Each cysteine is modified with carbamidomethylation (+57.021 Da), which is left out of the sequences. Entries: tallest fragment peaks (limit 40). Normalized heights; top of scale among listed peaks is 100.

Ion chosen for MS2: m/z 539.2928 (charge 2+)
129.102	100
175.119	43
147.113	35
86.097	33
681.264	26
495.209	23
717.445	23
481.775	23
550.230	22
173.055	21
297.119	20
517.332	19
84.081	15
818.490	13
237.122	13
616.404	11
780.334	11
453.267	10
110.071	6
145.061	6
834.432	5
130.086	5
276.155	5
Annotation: imm K-NH3 84.081, imm L/I 86.097, y1-H2O 129.102, y1-NH3 130.086, a2 145.061, y1 147.113, b2 173.055, y2 276.155, y8^2 453.267, y9^2 481.775, y4 517.332, y5 616.404, y6 717.445, y7 818.490
Assignment: DGSTTVLKEK
Confidence in the match: 99%
Other possibilities: none found
Molecular formula: C45H80N12O18; Error: -0.3 ppm; Cleavages seen: 8 of 9; Protein match: Isocitrate dehydrogenase [NADP] (idh, Q88FS1); Precursor neutral mass: 1076.571 Da

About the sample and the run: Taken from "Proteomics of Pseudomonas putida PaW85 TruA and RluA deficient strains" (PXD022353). Species sampled: Pseudomonas putida KT2440. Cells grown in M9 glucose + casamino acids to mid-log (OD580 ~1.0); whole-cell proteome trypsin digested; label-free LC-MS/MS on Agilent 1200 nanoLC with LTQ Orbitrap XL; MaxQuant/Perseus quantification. Sample conditions: strain: PaW85 (KT2440 isogenic); material: whole cells; genotype: truA deletion; medium: M9 glucose + casamino acids; time: mid-log phase. Digestion was done with trypsin. Which instrument? LTQ Orbitrap XL.